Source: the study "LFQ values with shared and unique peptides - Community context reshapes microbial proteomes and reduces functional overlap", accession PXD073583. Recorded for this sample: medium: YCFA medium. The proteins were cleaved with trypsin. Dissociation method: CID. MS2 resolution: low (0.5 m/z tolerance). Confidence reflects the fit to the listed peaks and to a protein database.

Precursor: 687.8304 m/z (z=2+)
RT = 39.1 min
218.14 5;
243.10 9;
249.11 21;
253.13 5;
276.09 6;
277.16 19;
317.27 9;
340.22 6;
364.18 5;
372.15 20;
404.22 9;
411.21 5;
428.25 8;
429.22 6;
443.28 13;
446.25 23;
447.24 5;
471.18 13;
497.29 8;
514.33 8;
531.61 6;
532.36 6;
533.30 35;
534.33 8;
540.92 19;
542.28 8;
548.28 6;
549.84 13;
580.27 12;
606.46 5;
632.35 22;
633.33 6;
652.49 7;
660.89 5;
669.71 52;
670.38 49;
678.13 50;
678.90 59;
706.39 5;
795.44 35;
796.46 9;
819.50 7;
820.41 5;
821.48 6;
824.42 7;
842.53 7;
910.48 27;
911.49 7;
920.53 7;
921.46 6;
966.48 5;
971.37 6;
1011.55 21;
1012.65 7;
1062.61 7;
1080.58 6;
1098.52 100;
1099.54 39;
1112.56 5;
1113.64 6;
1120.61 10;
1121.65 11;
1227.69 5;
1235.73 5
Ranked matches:
- YLSTDYVEQTR | confident
Mods: none
Molecular formula: C60H91N15O22
Precursor mass error: -0.0 ppm
Intensity explained: 51%
Backbone bonds with an ion: 9 of 10
Taxon: Butyrivibrio fibrisolvens
Neutral mass: 1373.646 Da
Residues whose order the peaks leave open: T10-R11
Ion assignments: 276.09 (y2); 404.22 (y3); 533.30 (y4); 632.35 (y5); 795.44 (y6); 910.48 (y7); 1011.55 (y8); 1098.52 (y9); 549.84 (y9++); 606.46 (y10++); 277.16 (b2); 364.18 (b3); 580.27 (b5); 842.53 (b7); 971.37 (b8); 497.29 (y8-H2O++); 1080.58 (y9-H2O); 540.92 (y9-H2O++); 824.42 (b7-H2O); 249.11 (a2); 678.90 (precursor-H2O++); 534.33 (y4 M+1); 633.33 (y5 M+1); 796.46 (y6 M+1); 911.49 (y7 M+1); 1012.65 (y8 M+1)